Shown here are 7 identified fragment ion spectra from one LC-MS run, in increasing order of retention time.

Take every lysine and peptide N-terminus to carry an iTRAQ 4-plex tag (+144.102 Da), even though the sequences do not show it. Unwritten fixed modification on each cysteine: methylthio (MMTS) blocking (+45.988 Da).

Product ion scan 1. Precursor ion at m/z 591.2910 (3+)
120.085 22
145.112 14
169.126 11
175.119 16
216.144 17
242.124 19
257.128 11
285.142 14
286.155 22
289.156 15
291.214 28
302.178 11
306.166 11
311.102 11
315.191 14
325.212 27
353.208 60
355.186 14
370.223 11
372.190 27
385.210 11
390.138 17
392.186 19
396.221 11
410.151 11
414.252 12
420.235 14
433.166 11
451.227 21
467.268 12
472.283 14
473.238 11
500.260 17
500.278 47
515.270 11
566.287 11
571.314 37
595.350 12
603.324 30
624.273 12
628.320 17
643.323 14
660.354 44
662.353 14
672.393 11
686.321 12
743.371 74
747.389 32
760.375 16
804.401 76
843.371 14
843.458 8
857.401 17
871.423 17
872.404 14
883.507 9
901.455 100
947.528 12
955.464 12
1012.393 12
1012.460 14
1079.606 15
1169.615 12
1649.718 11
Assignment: AHFAGDQPGSGPVTMR (confidence 0.99)
Modifications: only the fixed ones; Calculated mass: 1770.8593 Da; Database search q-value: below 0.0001; Source protein: Phosphoribosylformylglycinamidine synthase (purL, A0A2W1KFP2); Observed mass: 1770.851 Da; Residues whose order the peaks leave open: P12-T14
Peaks accounted for:
120.085 22 none
145.112 14 cleaved tag
169.126 11 none
175.119 16 y1
216.144 17 b1
242.124 19 none
257.128 11 none
285.142 14 none
286.155 22 b4++
289.156 15 none
291.214 28 none
302.178 11 none
306.166 11 y2
311.102 11 none
315.191 14 none
325.212 27 a2
353.208 60 b2
355.186 14 none
370.223 11 none
372.190 27 b6++
385.210 11 none
390.138 17 none
392.186 19 none
396.221 11 none
410.151 11 none
414.252 12 none
420.235 14 none
433.166 11 none
451.227 21 y9++
467.268 12 none
472.283 14 a3
473.238 11 none
500.260 17 none
500.278 47 b3
515.270 11 y10++
566.287 11 none
571.314 37 b4
595.350 12 none
603.324 30 y5
624.273 12 none
628.320 17 b5
643.323 14 y6-NH3
660.354 44 y6
662.353 14 none
672.393 11 none
686.321 12 none
743.371 74 b6
747.389 32 y7
760.375 16 none
804.401 76 y8
843.371 14 none
843.458 8 none
857.401 17 none
871.423 17 b7
872.404 14 none
883.507 9 none
901.455 100 y9
947.528 12 none
955.464 12 none
1012.393 12 none
1012.460 14 none
1079.606 15 none
1169.615 12 none
1649.718 11 none

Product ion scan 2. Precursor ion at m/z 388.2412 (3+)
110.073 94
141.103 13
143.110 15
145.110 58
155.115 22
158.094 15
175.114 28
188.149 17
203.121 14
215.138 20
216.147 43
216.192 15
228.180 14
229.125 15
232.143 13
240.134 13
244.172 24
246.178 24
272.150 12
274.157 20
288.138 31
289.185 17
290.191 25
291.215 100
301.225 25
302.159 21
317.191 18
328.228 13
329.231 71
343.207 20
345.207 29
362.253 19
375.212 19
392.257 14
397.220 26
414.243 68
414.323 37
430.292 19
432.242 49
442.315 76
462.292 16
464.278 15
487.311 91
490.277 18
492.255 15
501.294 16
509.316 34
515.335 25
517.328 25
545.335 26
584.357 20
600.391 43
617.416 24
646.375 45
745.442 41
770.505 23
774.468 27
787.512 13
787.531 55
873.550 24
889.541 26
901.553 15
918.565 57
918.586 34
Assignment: ALLHGIPAAR (confidence 0.99)
Modifications: only the fixed ones; Calculated mass: 1161.7104 Da; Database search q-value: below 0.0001; Source protein: 3'-5' exonuclease (DN052_10460, A0A2W1KEE9); Observed mass: 1161.702 Da; Residues whose order the peaks leave open: G5-I6, A8-R10
Peaks accounted for:
110.073 94 imm. H
141.103 13 none
143.110 15 none
145.110 58 cleaved tag
155.115 22 none
158.094 15 y1-NH3
175.114 28 none
188.149 17 a1
203.121 14 none
215.138 20 none
216.147 43 b1
216.192 15 none
228.180 14 none
229.125 15 none
232.143 13 none
240.134 13 internal PAA
244.172 24 none
246.178 24 none
272.150 12 none
274.157 20 none
288.138 31 none
289.185 17 none
290.191 25 b4++
291.215 100 none
301.225 25 none
302.159 21 none
317.191 18 y3
328.228 13 none
329.231 71 b2
343.207 20 none
345.207 29 none
362.253 19 none
375.212 19 none
392.257 14 none
397.220 26 y4-NH3
414.243 68 y4
414.323 37 a3
430.292 19 none
432.242 49 none
442.315 76 b3
462.292 16 none
464.278 15 none
487.311 91 none
490.277 18 none
492.255 15 none
501.294 16 none
509.316 34 none
515.335 25 none
517.328 25 none
545.335 26 none
584.357 20 y6
600.391 43 none
617.416 24 none
646.375 45 none
745.442 41 none
770.505 23 none
774.468 27 none
787.512 13 none
787.531 55 none
873.550 24 none
889.541 26 none
901.553 15 none
918.565 57 none
918.586 34 none

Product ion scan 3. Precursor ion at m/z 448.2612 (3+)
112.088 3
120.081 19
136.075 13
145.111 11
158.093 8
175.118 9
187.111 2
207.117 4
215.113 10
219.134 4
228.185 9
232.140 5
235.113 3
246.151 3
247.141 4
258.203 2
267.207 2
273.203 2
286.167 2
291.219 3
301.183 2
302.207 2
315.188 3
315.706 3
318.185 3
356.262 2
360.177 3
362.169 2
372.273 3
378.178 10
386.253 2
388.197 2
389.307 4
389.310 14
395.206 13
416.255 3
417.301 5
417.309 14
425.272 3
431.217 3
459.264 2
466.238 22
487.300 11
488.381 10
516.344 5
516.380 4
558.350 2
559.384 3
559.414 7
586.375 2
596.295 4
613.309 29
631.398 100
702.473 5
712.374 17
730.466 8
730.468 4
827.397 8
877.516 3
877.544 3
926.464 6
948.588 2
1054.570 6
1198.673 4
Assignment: KVDVFAYGR (confidence 0.99)
Modifications: only the fixed ones; Calculated mass: 1341.7649 Da; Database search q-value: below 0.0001; Source protein: Sulfide-quinone reductase (AFE_1792, B7JBP8); Observed mass: 1341.762 Da; Residues whose order the peaks leave open: none
Peaks accounted for:
112.088 3 none
120.081 19 imm. F
136.075 13 imm. Y
145.111 11 cleaved tag
158.093 8 y1-NH3
175.118 9 y1
187.111 2 none
207.117 4 none
215.113 10 y2-NH3
219.134 4 none
228.185 9 none
232.140 5 y2
235.113 3 none
246.151 3 none
247.141 4 none
258.203 2 none
267.207 2 none
273.203 2 none
286.167 2 none
291.219 3 none
301.183 2 none
302.207 2 none
315.188 3 none
315.706 3 none
318.185 3 none
356.262 2 none
360.177 3 none
362.169 2 internal DVF
372.273 3 none
378.178 10 y3-NH3
386.253 2 none
388.197 2 none
389.307 4 none
389.310 14 a1
395.206 13 y3
416.255 3 none
417.301 5 none
417.309 14 b1
425.272 3 none
431.217 3 none
459.264 2 none
466.238 22 y4
487.300 11 none
488.381 10 a2
516.344 5 none
516.380 4 b2
558.350 2 none
559.384 3 none
559.414 7 none
586.375 2 none
596.295 4 none
613.309 29 y5
631.398 100 b3
702.473 5 a4
712.374 17 y6
730.466 8 none
730.468 4 b4
827.397 8 y7
877.516 3 none
877.544 3 b5
926.464 6 y8
948.588 2 b6
1054.570 6 none
1198.673 4 none

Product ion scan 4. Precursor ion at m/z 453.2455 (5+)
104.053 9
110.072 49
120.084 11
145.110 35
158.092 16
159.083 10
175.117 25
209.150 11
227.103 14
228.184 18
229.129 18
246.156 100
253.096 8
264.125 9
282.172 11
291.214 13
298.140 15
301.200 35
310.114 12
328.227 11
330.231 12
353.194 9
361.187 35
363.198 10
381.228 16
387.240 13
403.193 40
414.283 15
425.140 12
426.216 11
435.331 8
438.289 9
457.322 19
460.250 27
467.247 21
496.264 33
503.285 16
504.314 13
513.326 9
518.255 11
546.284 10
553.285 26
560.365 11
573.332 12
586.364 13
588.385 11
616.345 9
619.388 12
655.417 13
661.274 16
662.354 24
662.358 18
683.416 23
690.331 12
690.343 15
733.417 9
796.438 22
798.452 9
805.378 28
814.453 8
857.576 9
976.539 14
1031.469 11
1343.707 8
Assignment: HVDGHDPEAIKMAIVDAR (confidence 0.99)
Modifications: only the fixed ones; Calculated mass: 2261.1830 Da; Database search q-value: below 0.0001; Source protein: Transketolase (tkt-2, B7JBD0); Observed mass: 2261.191 Da; Residues whose order the peaks leave open: V2-D3, P7-E8, A9-A13
Peaks accounted for:
104.053 9 imm. M
110.072 49 imm. H
120.084 11 none
145.110 35 cleaved tag
158.092 16 y1-NH3
159.083 10 none
175.117 25 y1
209.150 11 none
227.103 14 internal PE
228.184 18 none
229.129 18 y2-NH3
246.156 100 y2
253.096 8 none
264.125 9 none
282.172 11 b1
291.214 13 none
298.140 15 internal PEA
301.200 35 none
310.114 12 internal DGH
328.227 11 none
330.231 12 none
353.194 9 none
361.187 35 y3
363.198 10 none
381.228 16 none
387.240 13 none
403.193 40 b6++
414.283 15 none
425.140 12 internal DGHD
426.216 11 none
435.331 8 none
438.289 9 none
457.322 19 none
460.250 27 y4
467.247 21 none
496.264 33 b3
503.285 16 none
504.314 13 none
513.326 9 none
518.255 11 none
546.284 10 none
553.285 26 b4
560.365 11 none
573.332 12 y5
586.364 13 none
588.385 11 none
616.345 9 none
619.388 12 none
655.417 13 none
661.274 16 none
662.354 24 a5
662.358 18 none
683.416 23 none
690.331 12 none
690.343 15 b5
733.417 9 none
796.438 22 none
798.452 9 none
805.378 28 b6
814.453 8 none
857.576 9 none
976.539 14 none
1031.469 11 b8
1343.707 8 none

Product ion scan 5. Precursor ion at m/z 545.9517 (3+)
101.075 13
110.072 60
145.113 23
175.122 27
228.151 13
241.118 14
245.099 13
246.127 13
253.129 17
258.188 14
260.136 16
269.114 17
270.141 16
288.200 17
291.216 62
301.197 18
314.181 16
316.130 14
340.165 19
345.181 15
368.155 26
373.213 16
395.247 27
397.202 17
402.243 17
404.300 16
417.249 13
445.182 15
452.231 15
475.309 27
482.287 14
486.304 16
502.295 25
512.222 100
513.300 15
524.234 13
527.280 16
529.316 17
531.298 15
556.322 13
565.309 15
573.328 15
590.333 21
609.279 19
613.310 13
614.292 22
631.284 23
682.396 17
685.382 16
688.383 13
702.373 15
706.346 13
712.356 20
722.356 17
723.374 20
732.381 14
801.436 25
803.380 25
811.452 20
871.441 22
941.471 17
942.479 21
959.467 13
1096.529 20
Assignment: AWYPYESLGHLR (confidence 0.90)
Modifications: only the fixed ones; Calculated mass: 1634.8327 Da; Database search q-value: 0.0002; Source protein: Uncharacterized protein (DN052_02170, A0A2W1KU75); Observed mass: 1634.833 Da; Residues whose order the peaks leave open: A1-Y5, S7-L8, G9-H10
Peaks accounted for:
101.075 13 none
110.072 60 imm. H
145.113 23 none
175.122 27 y1
228.151 13 none
241.118 14 none
245.099 13 none
246.127 13 none
253.129 17 none
258.188 14 none
260.136 16 none
269.114 17 none
270.141 16 none
288.200 17 y2
291.216 62 none
301.197 18 none
314.181 16 none
316.130 14 none
340.165 19 none
345.181 15 none
368.155 26 none
373.213 16 none
395.247 27 none
397.202 17 none
402.243 17 none
404.300 16 none
417.249 13 none
445.182 15 none
452.231 15 none
475.309 27 none
482.287 14 y4
486.304 16 none
502.295 25 none
512.222 100 none
513.300 15 none
524.234 13 none
527.280 16 y9-H2O++
529.316 17 none
531.298 15 none
556.322 13 none
565.309 15 none
573.328 15 none
590.333 21 none
609.279 19 none
613.310 13 none
614.292 22 none
631.284 23 none
682.396 17 y6
685.382 16 none
688.383 13 none
702.373 15 none
706.346 13 none
712.356 20 none
722.356 17 b11-H2O++
723.374 20 none
732.381 14 none
801.436 25 none
803.380 25 none
811.452 20 y7
871.441 22 none
941.471 17 none
942.479 21 none
959.467 13 none
1096.529 20 none

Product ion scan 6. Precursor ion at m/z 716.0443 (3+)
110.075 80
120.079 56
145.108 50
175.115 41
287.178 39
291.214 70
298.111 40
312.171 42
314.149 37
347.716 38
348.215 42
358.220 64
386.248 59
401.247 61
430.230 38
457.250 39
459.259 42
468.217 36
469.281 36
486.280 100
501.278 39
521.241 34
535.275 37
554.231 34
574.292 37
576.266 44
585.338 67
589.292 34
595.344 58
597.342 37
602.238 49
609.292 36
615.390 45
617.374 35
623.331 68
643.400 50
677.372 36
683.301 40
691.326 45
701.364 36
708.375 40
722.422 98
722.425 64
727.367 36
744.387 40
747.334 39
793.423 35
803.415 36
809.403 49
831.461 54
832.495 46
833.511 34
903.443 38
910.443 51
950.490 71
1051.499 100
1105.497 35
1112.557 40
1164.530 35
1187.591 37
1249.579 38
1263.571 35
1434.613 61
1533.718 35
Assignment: AAAHAGFDLEWRGEAEK (confidence 0.90)
Modifications: only the fixed ones; Calculated mass: 2145.0847 Da; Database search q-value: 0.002; Source protein: GDP-mannose 4,6-dehydratase (gmd, A0A2W1KM14); Observed mass: 2145.111 Da; Residues whose order the peaks leave open: A1-A2, H4-G6, F7-R12, G13-E16
Peaks accounted for:
110.075 80 none
120.079 56 imm. F
145.108 50 cleaved tag
175.115 41 none
287.178 39 b2
291.214 70 y1
298.111 40 none
312.171 42 b6++
314.149 37 none
347.716 38 none
348.215 42 none
358.220 64 b3
386.248 59 none
401.247 61 none
430.230 38 none
457.250 39 none
459.259 42 none
468.217 36 none
469.281 36 none
486.280 100 none
501.278 39 none
521.241 34 none
535.275 37 none
554.231 34 none
574.292 37 none
576.266 44 none
585.338 67 none
589.292 34 none
595.344 58 a6
597.342 37 none
602.238 49 none
609.292 36 none
615.390 45 none
617.374 35 none
623.331 68 b6
643.400 50 none
677.372 36 y5
683.301 40 none
691.326 45 none
701.364 36 none
708.375 40 none
722.422 98 none
722.425 64 none
727.367 36 none
744.387 40 none
747.334 39 none
793.423 35 none
803.415 36 none
809.403 49 none
831.461 54 none
832.495 46 none
833.511 34 none
903.443 38 none
910.443 51 none
950.490 71 none
1051.499 100 none
1105.497 35 none
1112.557 40 none
1164.530 35 none
1187.591 37 none
1249.579 38 none
1263.571 35 none
1434.613 61 none
1533.718 35 none

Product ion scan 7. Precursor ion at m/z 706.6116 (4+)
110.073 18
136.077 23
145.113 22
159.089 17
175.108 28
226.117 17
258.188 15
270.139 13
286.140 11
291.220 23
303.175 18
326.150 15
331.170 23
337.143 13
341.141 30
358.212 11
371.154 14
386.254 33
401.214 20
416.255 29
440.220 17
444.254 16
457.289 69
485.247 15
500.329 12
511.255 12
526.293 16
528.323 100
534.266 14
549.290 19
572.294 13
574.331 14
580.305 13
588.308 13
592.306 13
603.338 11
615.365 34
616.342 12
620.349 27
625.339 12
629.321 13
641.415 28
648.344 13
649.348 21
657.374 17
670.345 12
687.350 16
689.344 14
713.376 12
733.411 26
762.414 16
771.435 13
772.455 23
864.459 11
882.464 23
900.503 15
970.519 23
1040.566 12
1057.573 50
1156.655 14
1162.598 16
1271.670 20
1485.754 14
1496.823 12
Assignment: LQAAIMNGTDPAPQDVSAQNQLLQR (confidence 0.90)
Modifications: only the fixed ones; Calculated mass: 2822.4467 Da; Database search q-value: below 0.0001; Source protein: Cation ABC transporter substrate-binding protein (DN052_04645, A0A2W1K7A2); Observed mass: 2822.417 Da; Residues whose order the peaks leave open: L1-Q2, N7-Q14, S17-Q19, N20-L22, Q24-R25
Peaks accounted for:
110.073 18 none
136.077 23 none
145.113 22 none
159.089 17 none
175.108 28 none
226.117 17 none
258.188 15 none
270.139 13 none
286.140 11 none
291.220 23 none
303.175 18 y2
326.150 15 none
331.170 23 none
337.143 13 none
341.141 30 none
358.212 11 none
371.154 14 internal GTDP
386.254 33 b2
401.214 20 none
416.255 29 y3
440.220 17 none
444.254 16 none
457.289 69 b3
485.247 15 none
500.329 12 a4
511.255 12 none
526.293 16 none
528.323 100 b4
534.266 14 none
549.290 19 none
572.294 13 none
574.331 14 none
580.305 13 none
588.308 13 none
592.306 13 none
603.338 11 none
615.365 34 none
616.342 12 none
620.349 27 none
625.339 12 none
629.321 13 none
641.415 28 b5
648.344 13 none
649.348 21 none
657.374 17 none
670.345 12 none
687.350 16 none
689.344 14 none
713.376 12 none
733.411 26 none
762.414 16 none
771.435 13 y6
772.455 23 b6
864.459 11 none
882.464 23 y7-NH3
900.503 15 none
970.519 23 none
1040.566 12 y9-NH3
1057.573 50 y9
1156.655 14 y10
1162.598 16 none
1271.670 20 y11
1485.754 14 none
1496.823 12 none

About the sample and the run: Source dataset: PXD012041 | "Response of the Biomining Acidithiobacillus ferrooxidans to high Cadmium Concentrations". Organism of origin: Acidithiobacillus ferrooxidans ATCC 53993. Sample conditions: strain: ATCC 53993; material: cells; itraq mix: control (114), adapted to 100 mM CdSO4 (115), 60 min shock in 75 mM CdSO4 (116). Proteins were proteolysed with trypsin. Mass spectrometer used: TripleTOF 5600.